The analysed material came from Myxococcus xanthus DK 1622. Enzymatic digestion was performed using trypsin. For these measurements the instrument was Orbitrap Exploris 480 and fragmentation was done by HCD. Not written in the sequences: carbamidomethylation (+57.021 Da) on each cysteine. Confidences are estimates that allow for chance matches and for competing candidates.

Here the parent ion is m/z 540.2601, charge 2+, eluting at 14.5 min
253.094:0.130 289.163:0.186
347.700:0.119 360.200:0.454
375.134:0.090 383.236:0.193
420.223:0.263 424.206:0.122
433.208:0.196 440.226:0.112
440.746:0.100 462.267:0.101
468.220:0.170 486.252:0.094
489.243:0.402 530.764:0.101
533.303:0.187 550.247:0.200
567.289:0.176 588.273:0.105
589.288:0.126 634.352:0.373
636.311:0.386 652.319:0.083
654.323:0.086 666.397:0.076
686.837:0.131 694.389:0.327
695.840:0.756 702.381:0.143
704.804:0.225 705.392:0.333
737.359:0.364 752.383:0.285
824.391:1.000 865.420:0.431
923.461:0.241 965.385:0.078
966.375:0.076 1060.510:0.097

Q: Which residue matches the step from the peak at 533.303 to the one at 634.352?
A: A gap of 101.049 fits threonine (T), residue mass 101.048.

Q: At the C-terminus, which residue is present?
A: Arginine, R.

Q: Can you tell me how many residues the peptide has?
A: Peptide length = 10 residues.

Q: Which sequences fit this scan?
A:
1. DVCATASLSR, probability 99%

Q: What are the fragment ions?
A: 375.134 b3+, 424.206 y8-H2O++, 462.267 y4+, 533.303 y5+, 634.352 y6+, 705.392 y7+, 865.420 y8+
Likely interfering peptide: LLSKDHVSTFEAGGR (3+, m/z 539.62): 289.163 y3+, 360.200 y4+, 489.243 y5+, 636.311 y6+, 694.389 b6+, 737.359 y7+, 824.391 y8+, 923.461 y9+, 1060.510 y10+